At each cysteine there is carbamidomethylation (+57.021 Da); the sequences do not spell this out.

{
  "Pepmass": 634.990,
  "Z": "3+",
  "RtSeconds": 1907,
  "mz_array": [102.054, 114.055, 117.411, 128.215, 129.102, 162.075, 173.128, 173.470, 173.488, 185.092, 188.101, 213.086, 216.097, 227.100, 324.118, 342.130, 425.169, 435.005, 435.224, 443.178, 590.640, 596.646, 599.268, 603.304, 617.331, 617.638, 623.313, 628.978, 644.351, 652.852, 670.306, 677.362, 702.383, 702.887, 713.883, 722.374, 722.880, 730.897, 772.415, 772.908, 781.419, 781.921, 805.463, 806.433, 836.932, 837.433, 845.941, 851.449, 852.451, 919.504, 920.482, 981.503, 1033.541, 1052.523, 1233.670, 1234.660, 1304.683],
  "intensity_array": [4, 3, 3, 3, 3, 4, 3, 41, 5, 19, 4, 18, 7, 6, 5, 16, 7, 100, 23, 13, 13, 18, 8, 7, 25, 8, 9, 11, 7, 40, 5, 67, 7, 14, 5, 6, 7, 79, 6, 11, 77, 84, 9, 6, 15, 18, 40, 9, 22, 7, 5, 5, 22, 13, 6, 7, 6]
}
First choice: DPETGVASINNKPEYIR (0.99)
Formula: C82H131N23O29
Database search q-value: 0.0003
Protein match: Aldose reductase YakC (yak3, B6JUU4)
Protein positions: 89-105
Species: Schizosaccharomyces japonicus
Order not shown by the fragments: S8-I9, P13-R17
Annotated peaks: E immonium at 102.05, a2 at 185.09, b2 at 213.09, b3-18 at 324.12, b3 at 342.13, b4-18 at 425.17, b4 at 443.18, y16^3 at 596.65, b6 at 599.27, y10^2 at 617.33, y11^2 at 652.85, b7 at 670.31, y5 at 677.36, y12^2 at 702.38, y13^2 at 730.90, y14-18^2 at 772.42, y14-17^2 at 772.91, y14^2 at 781.42, y14^2+i at 781.92, y6 at 805.46, y15-18^2 at 836.93, y15-17^2 at 837.43, y15^2 at 845.94, y7 at 919.50, y8 at 1033.54, y10 at 1233.67, y11 at 1304.68

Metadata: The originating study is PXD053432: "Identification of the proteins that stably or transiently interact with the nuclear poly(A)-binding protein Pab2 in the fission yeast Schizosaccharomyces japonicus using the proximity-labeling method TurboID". Taxon: Schizosaccharomyces japonicus. The sample: material: vegetative cells; genotype: Pab2-TurboID fusion; treatment: bait: Pab2-TurboID proximity labeling; extract: streptavidin enrichment of biotinylated proteins. The proteins were cleaved with trypsin. For these measurements the instrument was Orbitrap Fusion and fragmentation was done by HCD.